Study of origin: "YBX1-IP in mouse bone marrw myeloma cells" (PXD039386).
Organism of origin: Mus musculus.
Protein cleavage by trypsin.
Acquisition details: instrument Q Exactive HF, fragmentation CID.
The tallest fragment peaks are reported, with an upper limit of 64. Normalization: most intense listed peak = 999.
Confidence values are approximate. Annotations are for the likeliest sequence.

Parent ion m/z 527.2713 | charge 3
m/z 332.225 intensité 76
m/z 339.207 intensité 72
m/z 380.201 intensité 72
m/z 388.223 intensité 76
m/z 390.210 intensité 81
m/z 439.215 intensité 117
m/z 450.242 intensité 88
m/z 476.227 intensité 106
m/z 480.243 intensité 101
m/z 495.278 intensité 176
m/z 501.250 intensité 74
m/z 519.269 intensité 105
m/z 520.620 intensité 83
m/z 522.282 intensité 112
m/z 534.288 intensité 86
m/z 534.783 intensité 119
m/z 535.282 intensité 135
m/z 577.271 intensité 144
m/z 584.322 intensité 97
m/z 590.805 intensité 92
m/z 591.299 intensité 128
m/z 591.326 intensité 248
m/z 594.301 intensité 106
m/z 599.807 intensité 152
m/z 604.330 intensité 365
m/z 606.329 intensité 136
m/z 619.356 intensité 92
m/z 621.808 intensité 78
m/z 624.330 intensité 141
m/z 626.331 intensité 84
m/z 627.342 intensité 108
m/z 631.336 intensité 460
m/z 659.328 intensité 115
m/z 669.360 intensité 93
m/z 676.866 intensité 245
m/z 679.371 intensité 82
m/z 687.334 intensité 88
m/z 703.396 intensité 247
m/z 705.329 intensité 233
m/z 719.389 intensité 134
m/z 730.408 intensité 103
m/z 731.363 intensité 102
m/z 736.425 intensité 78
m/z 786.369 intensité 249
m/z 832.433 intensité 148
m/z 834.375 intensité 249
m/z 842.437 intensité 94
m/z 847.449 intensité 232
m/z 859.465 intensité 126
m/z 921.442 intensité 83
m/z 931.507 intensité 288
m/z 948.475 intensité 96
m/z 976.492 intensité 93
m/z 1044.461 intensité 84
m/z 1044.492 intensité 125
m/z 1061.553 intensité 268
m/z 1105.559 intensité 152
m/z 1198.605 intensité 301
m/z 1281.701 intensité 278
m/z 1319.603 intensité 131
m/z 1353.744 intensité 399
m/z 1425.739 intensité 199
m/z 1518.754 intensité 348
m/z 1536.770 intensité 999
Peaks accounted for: y5 = 604.330; y6 +V = 703.396; y7 +E = 832.433; y9 +TQ = 1061.553; y10 +H = 1198.605; y10^2+ = 599.807; y13 +GGL = 1425.739; b6 = 519.269; b9^2+ +TQE = 439.215; b10 +V = 976.492; y10-18^2+ = 590.805; y10-17^2+ = 591.299; b6-18 = 501.250
Best hit: AT[-18.0106]GGLHTQEVEQSLK (confidence 35%)